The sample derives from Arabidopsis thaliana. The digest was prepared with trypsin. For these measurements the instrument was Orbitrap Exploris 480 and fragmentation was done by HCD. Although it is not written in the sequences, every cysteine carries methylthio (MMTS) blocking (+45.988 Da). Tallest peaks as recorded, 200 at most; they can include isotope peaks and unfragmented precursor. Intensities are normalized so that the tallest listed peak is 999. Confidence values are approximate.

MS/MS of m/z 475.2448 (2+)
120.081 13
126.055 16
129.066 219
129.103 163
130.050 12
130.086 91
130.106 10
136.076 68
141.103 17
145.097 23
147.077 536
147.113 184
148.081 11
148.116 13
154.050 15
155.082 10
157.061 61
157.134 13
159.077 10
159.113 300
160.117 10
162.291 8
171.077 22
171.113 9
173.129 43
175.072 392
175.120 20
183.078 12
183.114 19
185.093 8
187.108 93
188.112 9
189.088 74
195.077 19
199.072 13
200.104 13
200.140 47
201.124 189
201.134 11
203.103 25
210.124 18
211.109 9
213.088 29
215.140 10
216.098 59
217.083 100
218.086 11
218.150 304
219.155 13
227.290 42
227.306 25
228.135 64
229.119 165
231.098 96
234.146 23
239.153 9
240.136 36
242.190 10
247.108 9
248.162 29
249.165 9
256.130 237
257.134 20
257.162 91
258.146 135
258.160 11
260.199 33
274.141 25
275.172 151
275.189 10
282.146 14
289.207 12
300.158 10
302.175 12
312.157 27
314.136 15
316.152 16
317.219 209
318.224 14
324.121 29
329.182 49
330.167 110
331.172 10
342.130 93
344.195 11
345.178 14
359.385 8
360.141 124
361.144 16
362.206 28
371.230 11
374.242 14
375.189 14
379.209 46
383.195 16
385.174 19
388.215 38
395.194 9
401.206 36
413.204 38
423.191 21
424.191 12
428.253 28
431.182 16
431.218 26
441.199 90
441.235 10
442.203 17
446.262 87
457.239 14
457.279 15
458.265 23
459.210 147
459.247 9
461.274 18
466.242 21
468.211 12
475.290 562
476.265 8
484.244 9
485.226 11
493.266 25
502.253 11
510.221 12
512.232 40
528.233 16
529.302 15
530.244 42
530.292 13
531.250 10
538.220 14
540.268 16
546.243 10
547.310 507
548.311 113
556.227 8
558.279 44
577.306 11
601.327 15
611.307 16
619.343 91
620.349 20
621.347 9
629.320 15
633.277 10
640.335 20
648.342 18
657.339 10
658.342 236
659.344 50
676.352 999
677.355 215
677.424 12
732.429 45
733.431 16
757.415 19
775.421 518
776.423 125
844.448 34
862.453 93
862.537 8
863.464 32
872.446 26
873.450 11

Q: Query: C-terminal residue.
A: Lysine, symbol K.

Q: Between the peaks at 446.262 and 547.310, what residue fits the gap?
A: Gap 101.048: threonine (T), residue mass 101.048.

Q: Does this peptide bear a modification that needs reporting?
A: Negative.

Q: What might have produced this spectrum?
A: SSVETEVAK - 0.99

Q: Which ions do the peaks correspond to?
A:
129.103,y1-H2O
130.086,y1-NH3
130.106,y1-H2O iso1
147.077,a2
147.113,y1
148.081,a2 iso1
148.116,y1 iso1
157.061,b2-H2O
159.113,internal SV-CO
160.117,internal SV-CO iso1
171.113,internal VA
175.072,b2
187.108,internal SV
188.112,internal SV iso1
200.140,y2-H2O
201.124,y2-NH3
203.103,internal ET-CO
211.109,internal VE-H2O
213.088,internal ET-H2O
218.150,y2
219.155,y2 iso1
229.119,internal VE
231.098,internal ET
256.130,b3-H2O
257.134,b3-H2O iso1
274.141,b3
282.146,internal EVA-H2O
300.158,internal EVA
316.152,internal SVE
317.219,y3
318.224,y3 iso1
330.167,y6-NH3²⁺
342.130,internal ETE-H2O
360.141,internal ETE
361.144,internal ETE iso1
379.209,y7-H2O²⁺
385.174,b4-H2O
388.215,y7²⁺
401.206,internal TEVA
428.253,y4-H2O
446.262,y4
459.210,internal VETE
466.242,precursor-H2O²⁺
529.302,y5-H2O
547.310,y5
548.311,y5 iso1
633.277,b6
658.342,y6-H2O
659.344,y6-H2O iso1
676.352,y6
677.355,y6 iso1
757.415,y7-H2O
775.421,y7
776.423,y7 iso1
844.448,y8-H2O
862.453,y8
863.464,y8 iso1